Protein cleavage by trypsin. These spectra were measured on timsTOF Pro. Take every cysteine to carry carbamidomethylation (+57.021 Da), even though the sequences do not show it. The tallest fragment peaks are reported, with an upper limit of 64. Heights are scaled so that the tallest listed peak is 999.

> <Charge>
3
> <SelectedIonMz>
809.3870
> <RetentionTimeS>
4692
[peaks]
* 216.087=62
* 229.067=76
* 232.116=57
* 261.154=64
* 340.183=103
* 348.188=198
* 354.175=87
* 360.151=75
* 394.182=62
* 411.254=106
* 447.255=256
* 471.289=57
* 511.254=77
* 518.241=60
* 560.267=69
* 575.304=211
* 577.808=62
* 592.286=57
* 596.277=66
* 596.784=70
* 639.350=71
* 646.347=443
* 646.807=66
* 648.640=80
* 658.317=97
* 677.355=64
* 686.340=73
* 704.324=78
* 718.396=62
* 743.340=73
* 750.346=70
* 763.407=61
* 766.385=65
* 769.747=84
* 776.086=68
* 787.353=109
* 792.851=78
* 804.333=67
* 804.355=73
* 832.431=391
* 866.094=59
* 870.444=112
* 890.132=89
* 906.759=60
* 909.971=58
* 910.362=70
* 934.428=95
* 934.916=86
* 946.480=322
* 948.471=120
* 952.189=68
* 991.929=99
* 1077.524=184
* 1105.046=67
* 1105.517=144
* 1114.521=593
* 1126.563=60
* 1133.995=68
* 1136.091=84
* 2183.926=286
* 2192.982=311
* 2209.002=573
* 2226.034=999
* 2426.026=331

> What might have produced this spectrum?
  SLPLENGFEFTNMNWAQVSNK (99%)

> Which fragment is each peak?
261.154,y2
348.188,y3
411.254,b4
447.255,y4
575.304,y5
596.277,y10++
596.784,y10++ isotope
646.347,y6
646.807,y11++
658.317,internal PLENGF
832.431,y7
934.916,y16-H2O++
946.480,y8
1077.524,y9
2209.002,y19-NH3
2226.034,y19

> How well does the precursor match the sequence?
The deviation from the calculated m/z of 809.3864 is +0.8 ppm.

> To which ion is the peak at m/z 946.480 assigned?
m/z 946.480 is y8: the last 8 residues (NWAQVSNK), charge 1+.

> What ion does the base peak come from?
m/z 2226.034 is assigned as y19, that is, the last 19 residues (PLENGFEFTNMNWAQVSNK), charge 1+.

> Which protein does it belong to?
TonB-linked outer membrane protein, SusC/RagA family (SAMN05444388_102201, A0A1M5IPM4), residues 798 to 818.